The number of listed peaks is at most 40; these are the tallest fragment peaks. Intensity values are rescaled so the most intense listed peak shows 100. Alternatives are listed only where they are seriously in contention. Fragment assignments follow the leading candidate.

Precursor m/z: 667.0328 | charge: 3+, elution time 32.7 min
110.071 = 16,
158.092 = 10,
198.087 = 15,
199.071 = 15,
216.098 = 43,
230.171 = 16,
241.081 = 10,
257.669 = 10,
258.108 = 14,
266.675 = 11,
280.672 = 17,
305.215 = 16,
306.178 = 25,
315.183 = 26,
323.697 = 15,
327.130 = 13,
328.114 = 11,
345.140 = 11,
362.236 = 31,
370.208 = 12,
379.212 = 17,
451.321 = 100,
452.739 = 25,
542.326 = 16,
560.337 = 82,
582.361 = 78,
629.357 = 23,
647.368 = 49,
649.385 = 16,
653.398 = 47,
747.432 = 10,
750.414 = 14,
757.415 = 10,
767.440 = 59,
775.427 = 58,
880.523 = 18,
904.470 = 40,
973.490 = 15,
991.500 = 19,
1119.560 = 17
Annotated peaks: y1+ (451.321), y2+ (582.361), y3+ (653.398), y4+ (767.440), y5+ (880.523), b1+ (362.236), b3+ (560.337), b4+ (647.368), b5+ (775.427), b6+ (904.470), b7+ (991.500), b8+ (1119.560), y4-NH3+ (750.414), b3-H2O+ (542.326), b4-H2O+ (629.357), b5-H2O+ (757.415), b7-H2O+ (973.490), a5+ (747.432), internal SQ-H2O (198.087), internal SQ (216.098), internal QE (258.108), internal SQE-H2O (327.130), internal SQE (345.140), tag ion (305.215)
Putative peptide: (+304.21)-GPTSQESQLNAMK(+304.21) 99%
Chemical formula: C72[13C]14H145N19[15N]4O28S | Theoretical neutral mass: 1998.0701 Da | Mass error: +3.2 ppm | Cleavages seen: 11 of 12 | Protein's organism: Homo sapiens | Neutral mass: 1998.077 Da

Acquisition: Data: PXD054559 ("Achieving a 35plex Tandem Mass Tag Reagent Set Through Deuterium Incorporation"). The biological source of the sample is Homo sapiens. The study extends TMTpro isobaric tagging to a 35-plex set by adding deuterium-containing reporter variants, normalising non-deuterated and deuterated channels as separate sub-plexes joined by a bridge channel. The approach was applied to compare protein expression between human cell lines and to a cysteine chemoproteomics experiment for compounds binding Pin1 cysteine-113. Sample conditions: material: cells. Proteolytic enzyme: trypsin. Precursor fragmentation: HCD.